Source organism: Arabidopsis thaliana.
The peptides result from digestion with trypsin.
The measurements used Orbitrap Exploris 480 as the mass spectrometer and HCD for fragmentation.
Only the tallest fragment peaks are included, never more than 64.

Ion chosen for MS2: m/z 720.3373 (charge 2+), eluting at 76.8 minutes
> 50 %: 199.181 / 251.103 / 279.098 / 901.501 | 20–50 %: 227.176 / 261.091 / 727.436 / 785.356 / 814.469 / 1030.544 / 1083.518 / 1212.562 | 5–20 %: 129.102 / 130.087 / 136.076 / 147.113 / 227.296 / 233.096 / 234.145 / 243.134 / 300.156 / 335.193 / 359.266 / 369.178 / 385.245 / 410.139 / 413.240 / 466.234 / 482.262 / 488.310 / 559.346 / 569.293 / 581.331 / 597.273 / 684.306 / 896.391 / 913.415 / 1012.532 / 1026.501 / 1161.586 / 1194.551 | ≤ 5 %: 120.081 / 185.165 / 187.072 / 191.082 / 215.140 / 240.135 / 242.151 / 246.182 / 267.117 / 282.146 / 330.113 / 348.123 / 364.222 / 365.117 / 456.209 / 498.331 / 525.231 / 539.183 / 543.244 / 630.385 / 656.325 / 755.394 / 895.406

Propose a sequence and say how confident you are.
DYMESSPAAELVK (prob. 0.99)

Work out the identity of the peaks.
251.103 a2 | 279.098 b2 | 901.501 y9 | 727.436 y7 | 1030.544 y10 | 261.091 b2-H2O | 814.469 y8 | 1161.586 y11 | 136.076 imm(Y) | 147.113 y1 | 129.102 y1-H2O | 482.262 internal-PAAEL | 410.139 b3 | 369.178 internal-PAAE | 1012.532 y10-H2O | 488.310 y4 | 359.266 y3 | 413.240 internal-AELV | 581.331 internal-PAAELV | 243.134 internal-EL | 559.346 y5 | 130.087 y1-NH3 | 348.123 internal-MES | 215.140 internal-EL-CO | 240.135 internal-PAA | 330.113 internal-MES-H2O | 630.385 y6 | 246.182 y2 | 364.222 y7++ | 539.183 b4

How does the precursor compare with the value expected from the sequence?
Error in ppm: -3.4 (calculated m/z 720.3398).

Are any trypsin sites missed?
The peptide contains none.

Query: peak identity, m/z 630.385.
The identity of the m/z 630.385 peak is y6: the last 6 residues (AAELVK), charge 1+.

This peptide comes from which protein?
Phosphoenolpyruvate carboxylase 2 (PPC2, Q5GM68), residues 921 to 933; number of other genes with the same peptide: 2.